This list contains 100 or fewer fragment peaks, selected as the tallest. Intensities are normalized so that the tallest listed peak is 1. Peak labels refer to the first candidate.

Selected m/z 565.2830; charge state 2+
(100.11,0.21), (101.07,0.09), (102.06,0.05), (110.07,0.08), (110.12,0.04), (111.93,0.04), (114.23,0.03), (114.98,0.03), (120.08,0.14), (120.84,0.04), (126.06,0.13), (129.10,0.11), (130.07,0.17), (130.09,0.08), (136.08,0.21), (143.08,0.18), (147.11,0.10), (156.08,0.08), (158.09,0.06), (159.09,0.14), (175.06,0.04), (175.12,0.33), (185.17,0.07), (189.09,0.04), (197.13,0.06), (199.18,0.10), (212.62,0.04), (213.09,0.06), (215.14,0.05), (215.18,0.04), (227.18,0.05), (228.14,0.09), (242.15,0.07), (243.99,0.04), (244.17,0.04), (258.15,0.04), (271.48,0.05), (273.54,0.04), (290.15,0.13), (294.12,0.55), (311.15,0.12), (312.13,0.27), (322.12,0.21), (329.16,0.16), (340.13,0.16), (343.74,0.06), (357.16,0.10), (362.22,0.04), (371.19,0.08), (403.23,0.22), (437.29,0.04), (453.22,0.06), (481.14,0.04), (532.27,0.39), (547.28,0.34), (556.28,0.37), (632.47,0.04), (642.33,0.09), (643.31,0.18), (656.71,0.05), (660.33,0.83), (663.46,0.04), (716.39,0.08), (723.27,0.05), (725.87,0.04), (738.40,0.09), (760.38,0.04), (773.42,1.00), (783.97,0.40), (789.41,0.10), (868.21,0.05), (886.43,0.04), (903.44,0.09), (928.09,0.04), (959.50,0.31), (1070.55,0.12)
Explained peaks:
  175.12 y1
  290.15 y2
  403.23 y3
  532.27 y4
  660.33 y5
  773.42 y6
  959.50 y7
  357.16 b2
  158.09 y1-NH3
  642.33 y5-H2O
  643.31 y5-NH3
  340.13 b2-NH3
  453.22 b3-NH3
  143.08 a1
  329.16 a2
  556.28 precursor-H2O++
  242.15 int(LQ)
  371.19 int(LQE)
  101.07 immonium Q
  102.06 immonium E
  159.09 immonium W
Ranked matches:
1) [Acetyl]-QWLQEIDR	very high, 99%
PTMs: acetylation on the N-terminus; Calculated mass: 1128.5564 Da; Backbone bonds with an ion: 7 of 7; Measured neutral mass: 1128.551 Da

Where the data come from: Source organism: Homo sapiens. Protein digestion was performed with trypsin. Fragmented using HCD.